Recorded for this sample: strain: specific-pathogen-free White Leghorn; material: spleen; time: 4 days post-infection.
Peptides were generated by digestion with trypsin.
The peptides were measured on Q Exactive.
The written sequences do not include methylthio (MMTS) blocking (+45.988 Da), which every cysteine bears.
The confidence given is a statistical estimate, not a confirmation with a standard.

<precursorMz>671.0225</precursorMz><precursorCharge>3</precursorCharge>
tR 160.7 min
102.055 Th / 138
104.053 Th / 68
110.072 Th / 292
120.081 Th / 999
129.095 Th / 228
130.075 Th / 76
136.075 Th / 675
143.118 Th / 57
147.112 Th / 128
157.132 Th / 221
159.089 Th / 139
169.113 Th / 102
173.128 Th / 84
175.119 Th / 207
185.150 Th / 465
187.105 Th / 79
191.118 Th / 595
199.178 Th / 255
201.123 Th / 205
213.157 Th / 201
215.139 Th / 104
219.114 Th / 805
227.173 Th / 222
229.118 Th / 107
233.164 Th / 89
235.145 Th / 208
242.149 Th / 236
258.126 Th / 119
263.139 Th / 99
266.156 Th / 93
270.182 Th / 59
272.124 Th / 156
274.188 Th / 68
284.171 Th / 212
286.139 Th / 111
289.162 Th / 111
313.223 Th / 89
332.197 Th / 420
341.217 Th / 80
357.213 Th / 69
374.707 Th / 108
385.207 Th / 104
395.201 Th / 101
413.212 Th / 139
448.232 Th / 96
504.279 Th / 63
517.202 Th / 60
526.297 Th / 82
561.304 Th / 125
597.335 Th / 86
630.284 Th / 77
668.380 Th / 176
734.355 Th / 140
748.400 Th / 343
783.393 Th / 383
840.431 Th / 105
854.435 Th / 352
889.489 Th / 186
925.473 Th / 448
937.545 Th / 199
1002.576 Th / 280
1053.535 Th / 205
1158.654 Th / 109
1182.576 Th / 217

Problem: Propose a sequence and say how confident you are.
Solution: AFILVGDLEQAADAAIEHK
Assignment confidence: firm, 99%

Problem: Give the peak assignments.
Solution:
120.08: Imm-F
219.11: b2
191.12: a2
925.47: y9
332.20: b3
783.39: y7
854.44: y8
110.07: Imm-H
1182.58: y11
284.17: y2
1053.54: y10
201.12: DL-CO internal
213.16: LV internal
272.12: VGD internal
734.36: y14^2+
413.21: y3
102.06: Imm-E
147.11: y1
286.14: GDL internal
229.12: DL internal
840.43: y16^2+
385.21: LVGD internal
395.20: y3-H2O
597.34: y5
526.30: y4
270.18: LVG internal

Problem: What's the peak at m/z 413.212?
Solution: The ion y3 gives the peak at m/z 413.212; it corresponds to the last 3 residues (EHK), charge 1+.